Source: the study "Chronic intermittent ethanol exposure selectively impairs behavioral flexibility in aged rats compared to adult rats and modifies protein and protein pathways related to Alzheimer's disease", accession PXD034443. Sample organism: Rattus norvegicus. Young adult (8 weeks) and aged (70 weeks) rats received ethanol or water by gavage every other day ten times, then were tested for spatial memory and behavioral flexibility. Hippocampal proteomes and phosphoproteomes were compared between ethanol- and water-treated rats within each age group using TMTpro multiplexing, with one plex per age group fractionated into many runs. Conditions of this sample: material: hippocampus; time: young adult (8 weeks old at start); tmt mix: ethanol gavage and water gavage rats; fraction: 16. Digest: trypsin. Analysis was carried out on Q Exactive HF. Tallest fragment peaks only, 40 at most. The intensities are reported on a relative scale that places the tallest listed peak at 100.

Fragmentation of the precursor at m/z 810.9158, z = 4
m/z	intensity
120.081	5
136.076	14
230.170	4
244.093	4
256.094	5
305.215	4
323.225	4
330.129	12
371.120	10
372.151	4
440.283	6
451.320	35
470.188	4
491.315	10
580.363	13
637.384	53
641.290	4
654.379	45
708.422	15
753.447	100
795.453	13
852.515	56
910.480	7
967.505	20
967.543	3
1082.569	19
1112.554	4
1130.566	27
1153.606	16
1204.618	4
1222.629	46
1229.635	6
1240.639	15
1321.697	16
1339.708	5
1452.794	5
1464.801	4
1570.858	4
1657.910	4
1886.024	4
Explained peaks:
* 136.076 = Y immonium
* 244.093 = int. QD
* 305.215 = whole tag
* 330.129 = int. VDD
* 372.151 = int. GAQD
* 451.320 = y1
* 491.315 = b2
* 580.363 = y2
* 637.384 = y3
* 654.379 = b3
* 708.422 = y4
* 753.447 = b4
* 795.453 = y5
* 852.515 = b5
* 910.480 = y6
* 967.505 = y7
* 967.543 = b6
* 1082.569 = b7
* 1112.554 = y8-H2O
* 1130.566 = y8
* 1153.606 = b8
* 1222.629 = b9-H2O
* 1229.635 = y9
* 1240.639 = b9
* 1321.697 = b10-H2O
* 1339.708 = b10
* 1452.794 = b11
Possible sequences:
* [TMTpro]-SVYVVDDASVLGAQDSTVYGDSAGEK[TMTpro] 99%
Mods: a TMTpro tag on the N-terminus and a TMTpro tag on K26
Chemical formula: C128[13C]14H224N30[15N]4O51
Theoretical neutral mass: 3239.6331 Da
Error: +0.3 ppm
Intensity explained: 90%
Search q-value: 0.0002
Species: Rattus norvegicus
Order not fixed by the main ion series: S1-V2, G12-T17